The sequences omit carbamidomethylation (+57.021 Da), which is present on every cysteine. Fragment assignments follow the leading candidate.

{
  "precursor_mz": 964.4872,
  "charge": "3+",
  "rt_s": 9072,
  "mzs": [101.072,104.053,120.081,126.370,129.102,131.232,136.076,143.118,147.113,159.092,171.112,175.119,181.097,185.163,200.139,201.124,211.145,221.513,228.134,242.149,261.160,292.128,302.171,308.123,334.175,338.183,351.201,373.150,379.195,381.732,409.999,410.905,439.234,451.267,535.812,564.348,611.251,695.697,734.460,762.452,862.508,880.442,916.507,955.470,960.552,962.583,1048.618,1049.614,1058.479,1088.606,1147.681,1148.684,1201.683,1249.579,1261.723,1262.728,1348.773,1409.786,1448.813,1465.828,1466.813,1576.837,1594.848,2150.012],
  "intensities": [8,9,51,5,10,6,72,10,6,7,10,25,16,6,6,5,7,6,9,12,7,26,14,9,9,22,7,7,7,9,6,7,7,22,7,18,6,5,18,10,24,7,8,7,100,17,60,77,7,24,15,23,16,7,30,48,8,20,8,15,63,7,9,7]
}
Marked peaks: 175.12 y1 +R, 338.18 y2 +Y, 439.23 y3 +T, 762.45 y6 +PII, 381.73 y6++, 960.55 y8 +PT, 1088.61 y9 +Q, 1201.68 y10 +I, 1348.77 y11 +F, 308.12 b3 +SYG, 535.81 y9-H2O++, 101.07 imm(Q), 104.05 imm(M), 120.08 imm(F), 136.08 imm(Y)
Possible sequences:
1. SYGVFLMNSNAMEVFIQPTPIITYR (confidence 90%)
Error: +0.0 ppm
Matched intensity: 34%
Bond coverage: 9 of 24
Probable co-eluting peptide: GLYQGFNVSVQGIIIYR, 2+, precursor 964.02. Ions: 171.11 b2, 334.18 b3, 451.27 y3, 564.35 y4, 734.46 y6, 1048.62 y9, 1147.68 y10, 1261.72 y11

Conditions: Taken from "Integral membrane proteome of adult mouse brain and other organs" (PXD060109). The specimen is from Mus musculus. Recorded for this sample: genotype: wild type; material: intestine; extract: integral membrane fraction (carbonate-extracted); time: adult. Proteolysis: trypsin.